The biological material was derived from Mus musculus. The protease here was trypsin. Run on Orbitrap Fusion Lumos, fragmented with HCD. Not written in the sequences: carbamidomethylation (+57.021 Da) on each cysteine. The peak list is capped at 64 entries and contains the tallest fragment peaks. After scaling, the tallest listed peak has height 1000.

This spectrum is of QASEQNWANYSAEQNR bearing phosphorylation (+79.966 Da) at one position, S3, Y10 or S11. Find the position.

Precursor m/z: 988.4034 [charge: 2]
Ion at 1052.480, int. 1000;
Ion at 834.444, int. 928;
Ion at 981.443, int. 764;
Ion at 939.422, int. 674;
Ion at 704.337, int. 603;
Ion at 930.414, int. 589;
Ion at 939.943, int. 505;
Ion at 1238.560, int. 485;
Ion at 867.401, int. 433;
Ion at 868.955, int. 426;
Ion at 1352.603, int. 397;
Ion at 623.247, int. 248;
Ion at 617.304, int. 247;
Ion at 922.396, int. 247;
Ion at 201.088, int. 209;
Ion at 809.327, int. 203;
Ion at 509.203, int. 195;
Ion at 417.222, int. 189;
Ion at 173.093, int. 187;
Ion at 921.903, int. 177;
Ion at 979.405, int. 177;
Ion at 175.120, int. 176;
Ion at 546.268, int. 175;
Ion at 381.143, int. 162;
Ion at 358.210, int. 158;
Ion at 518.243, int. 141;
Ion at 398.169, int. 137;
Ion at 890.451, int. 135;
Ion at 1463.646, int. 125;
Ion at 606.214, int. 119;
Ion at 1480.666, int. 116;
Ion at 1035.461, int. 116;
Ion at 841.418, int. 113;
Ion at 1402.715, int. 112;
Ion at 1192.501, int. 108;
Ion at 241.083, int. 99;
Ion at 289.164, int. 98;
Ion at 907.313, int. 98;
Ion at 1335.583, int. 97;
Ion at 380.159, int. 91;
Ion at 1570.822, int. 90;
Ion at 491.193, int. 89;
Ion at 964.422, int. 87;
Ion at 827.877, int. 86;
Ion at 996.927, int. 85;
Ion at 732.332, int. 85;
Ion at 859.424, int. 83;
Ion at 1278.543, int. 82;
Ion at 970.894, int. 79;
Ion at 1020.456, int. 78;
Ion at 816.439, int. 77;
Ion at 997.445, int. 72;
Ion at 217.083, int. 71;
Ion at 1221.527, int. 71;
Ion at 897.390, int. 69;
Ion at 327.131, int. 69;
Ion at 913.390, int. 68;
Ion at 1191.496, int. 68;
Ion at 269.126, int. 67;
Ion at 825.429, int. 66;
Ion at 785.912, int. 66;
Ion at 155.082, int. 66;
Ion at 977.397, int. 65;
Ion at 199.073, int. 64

There is a fit between y8 at 981.443, y9 at 1052.480 and y10 at 1238.560 and S3, and none between y8 at 981.443, y9 at 1052.480 and y10 at 1238.560 and Y10. The observation of y6 at 704.337, y8 at 981.443 and y9 at 1052.480 is consistent with S3 and inconsistent with S11. Site = S3; peptide = QAS(+79.97)EQNWANYSAEQNR.

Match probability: 99%
Peaks accounted for: internal AE-CO 173.093 | y1 175.120 | internal AE 201.088 | b3-H3PO4 269.126 | y2 289.164 | b4-H3PO4 398.169 | y3 417.222 | y4 546.268 | y5 617.304 | y6 704.337 | y7 867.401 | b8-H3PO4 897.390 | parent-H3PO4 2+ 939.422 | y8-NH3 964.422 | parent-H2O 2+ 979.405 | y8 981.443 | y9-NH3 1035.461 | y9 1052.480 | y10-NH3 1221.527 | y10 1238.560 | y11-NH3 1335.583 | y11 1352.603 | y12-NH3 1463.646 | y12 1480.666